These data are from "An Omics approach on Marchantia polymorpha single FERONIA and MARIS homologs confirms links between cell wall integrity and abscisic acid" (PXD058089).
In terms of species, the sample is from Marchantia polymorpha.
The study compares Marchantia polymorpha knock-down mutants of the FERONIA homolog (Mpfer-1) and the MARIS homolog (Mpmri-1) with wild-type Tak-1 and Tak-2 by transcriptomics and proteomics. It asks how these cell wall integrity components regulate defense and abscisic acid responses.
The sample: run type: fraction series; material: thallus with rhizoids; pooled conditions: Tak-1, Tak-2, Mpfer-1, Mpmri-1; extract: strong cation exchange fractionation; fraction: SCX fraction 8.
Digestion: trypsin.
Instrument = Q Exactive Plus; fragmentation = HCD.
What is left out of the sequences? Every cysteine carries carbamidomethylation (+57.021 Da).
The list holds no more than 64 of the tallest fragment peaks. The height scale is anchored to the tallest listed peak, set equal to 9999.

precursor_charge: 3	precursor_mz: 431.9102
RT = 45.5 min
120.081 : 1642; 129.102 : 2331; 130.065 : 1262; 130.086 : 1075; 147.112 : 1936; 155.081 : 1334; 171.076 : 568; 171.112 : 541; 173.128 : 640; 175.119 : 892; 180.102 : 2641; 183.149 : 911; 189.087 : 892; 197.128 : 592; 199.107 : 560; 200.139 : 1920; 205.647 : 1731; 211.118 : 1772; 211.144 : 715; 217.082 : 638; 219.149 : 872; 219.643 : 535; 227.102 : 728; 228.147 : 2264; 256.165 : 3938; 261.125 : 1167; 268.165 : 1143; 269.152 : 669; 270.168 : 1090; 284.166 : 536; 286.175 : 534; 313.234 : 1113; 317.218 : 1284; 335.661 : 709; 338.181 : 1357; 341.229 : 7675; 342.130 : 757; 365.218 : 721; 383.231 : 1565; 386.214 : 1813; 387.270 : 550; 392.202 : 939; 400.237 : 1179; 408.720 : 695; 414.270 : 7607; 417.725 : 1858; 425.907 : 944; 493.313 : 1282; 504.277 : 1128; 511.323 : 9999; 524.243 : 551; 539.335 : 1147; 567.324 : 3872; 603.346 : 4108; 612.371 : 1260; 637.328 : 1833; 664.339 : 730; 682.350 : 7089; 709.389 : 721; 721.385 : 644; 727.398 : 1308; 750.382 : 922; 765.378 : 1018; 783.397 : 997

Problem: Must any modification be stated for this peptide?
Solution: No reportable modification.

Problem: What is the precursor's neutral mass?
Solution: Mass (neutral) 1292.709 Da, computed as (m/z − 1.00728) × 3.

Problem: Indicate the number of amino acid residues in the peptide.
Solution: 12 residues.

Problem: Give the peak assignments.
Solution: y1 147.112 | y3 317.218 | y4 414.270 | y5 511.323 | y5 2+ 256.165 | y6 612.371 | y7 727.398 | b2 228.147 | b3 341.229 | b4 2+ 219.643 | b5 567.324 | b5 2+ 284.166 | b6 682.350 | b7 783.397 | b7 2+ 392.202 | y1-H2O 129.102 | y1-NH3 130.086 | y7-H2O 709.389 | b2-NH3 211.118 | b6-H2O 664.339 | a3 313.234 | prec-H2O 3+ 425.907 | int(PG) 155.081 | int(GL) 171.112 | int(LP-CO) 183.149 | int(DT-CO) 189.087 | int(TP) 199.107 | int(LP) 211.144 | int(DT) 217.082 | int(PE) 227.102 | int(PGL) 268.165 | int(PED) 342.130 | int(PPGL) 365.218

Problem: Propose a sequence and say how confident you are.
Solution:
- ARLPEDTPPGLK: 0.99

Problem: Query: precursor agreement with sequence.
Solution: Calc. m/z 431.9102, error -0.1 ppm.

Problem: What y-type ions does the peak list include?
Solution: y1, y3, y4, y5, y6 and y7.